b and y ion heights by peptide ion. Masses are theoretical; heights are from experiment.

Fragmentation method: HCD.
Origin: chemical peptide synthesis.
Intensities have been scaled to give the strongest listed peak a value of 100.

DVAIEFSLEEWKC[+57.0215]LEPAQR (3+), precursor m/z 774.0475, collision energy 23
175.119 3 y1
215.103 19 b2
286.140 31 b3
399.224 11 b4
471.267 14 y4
501.263 5 y8(2+)
528.266 4 b5
594.303 3 y9(2+)
600.310 6 y5
658.824 5 y10(2+)
723.346 7 y11(2+)
762.367 5 b7
779.888 5 y12(2+)
823.404 23 y13(2+)
873.425 7 y7
896.938 42 y14(2+)
925.438 3 b15(2+)
961.459 100 y15(2+)
1009.482 3 b17(2+)
1018.001 44 y16(2+)
1053.520 69 y17(2+)

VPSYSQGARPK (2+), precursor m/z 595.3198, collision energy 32
197.128 7 b2
244.166 4 y2
284.160 4 b3
372.212 1 y7(2+)
400.267 2 y3
447.224 2 b4
453.743 4 y8(2+)
471.304 2 y4
497.259 6 y9(2+)
528.325 10 y5
545.786 100 y10(2+)
656.384 7 y6
743.416 17 y7
906.479 9 y8
946.474 2 b9
993.511 21 y9
1090.564 5 y10

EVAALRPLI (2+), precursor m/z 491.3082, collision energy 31
132.102 15 y1
229.118 17 b2
245.186 5 y2
300.155 5 b3
342.239 11 y3
377.253 3 y7(2+)
498.340 33 y4
611.424 56 y5
640.378 3 b6
682.461 44 y6
753.498 100 y7

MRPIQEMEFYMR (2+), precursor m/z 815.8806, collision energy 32
175.119 50 y1
288.149 44 b2
616.291 25 y4
672.310 12 y10(2+)
755.387 12 b6
876.374 19 y6
886.427 6 b7
1005.417 12 y7
1015.470 25 b8
1133.475 25 y8
1162.538 19 b9
1325.602 12 b10
1343.612 100 y10
1456.642 12 b11

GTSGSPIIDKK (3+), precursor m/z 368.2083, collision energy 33
138.108 2 y2(2+)
147.113 29 y1
159.076 26 b2
252.163 4 y4(2+)
275.208 100 y2
357.231 51 y6(2+)
390.162 3 b5
390.235 54 y3
400.747 7 y7(2+)
429.258 2 y8(2+)
472.774 2 y9(2+)
487.215 1 b6
503.319 86 y4
616.403 28 y5
713.456 39 y6
800.488 3 y7
857.509 3 y8

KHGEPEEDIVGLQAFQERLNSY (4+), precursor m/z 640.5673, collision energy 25
182.081 45 y1
266.161 2 b2
269.113 37 y2
339.664 3 b6(2+)
383.156 7 y3
397.860 2 b11(3+)
404.185 5 b7(2+)
435.554 9 b12(3+)
452.225 5 b4
455.225 6 y7(2+)
461.699 19 b8(2+)
478.240 15 b13(3+)
496.240 4 y4
501.919 21 b14(3+)
518.241 37 b9(2+)
528.759 10 y8(2+)
564.278 4 y9(2+)
567.775 40 b10(2+)
596.286 65 b11(2+)
628.307 2 y10(2+)
652.341 10 y5
652.828 67 b12(2+)
678.321 2 b6
688.676 13 b18(3+)
713.360 3 y12(2+)
716.857 68 b13(2+)
726.371 4 b19(3+)
752.376 100 b14(2+)
762.894 5 y13(2+)
764.385 14 b20(3+)
781.384 28 y6
793.396 15 b21(3+)
825.910 14 b15(2+)
889.939 4 b16(2+)
909.442 38 y7
922.390 9 b8
1032.511 3 b18(2+)
1035.474 10 b9
1056.511 16 y8
1127.548 10 y9
1134.543 7 b10
1191.564 5 b11

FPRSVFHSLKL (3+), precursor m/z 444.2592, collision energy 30
132.102 53 y1
201.118 24 b3(2+)
260.197 55 y2
299.190 23 y5(2+)
436.232 40 b7(2+)
460.313 41 y4
479.748 100 b8(2+)
536.290 20 b9(2+)
587.330 72 b5
592.351 32 y10(2+)
597.372 34 y5
600.338 53 b10(2+)
734.398 90 b6
1071.573 16 b9

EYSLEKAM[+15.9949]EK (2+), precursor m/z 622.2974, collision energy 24
147.113 15 y1
276.155 9 y2
293.113 29 b2
380.145 19 b3
423.191 10 y3
432.728 6 y7(2+)
476.244 100 y8(2+)
493.229 4 b4
494.228 30 y4
557.776 65 y9(2+)
750.367 2 b6
751.365 55 y6
821.404 6 b7
864.450 29 y7
951.482 81 y8
968.439 7 b8
1097.482 13 b9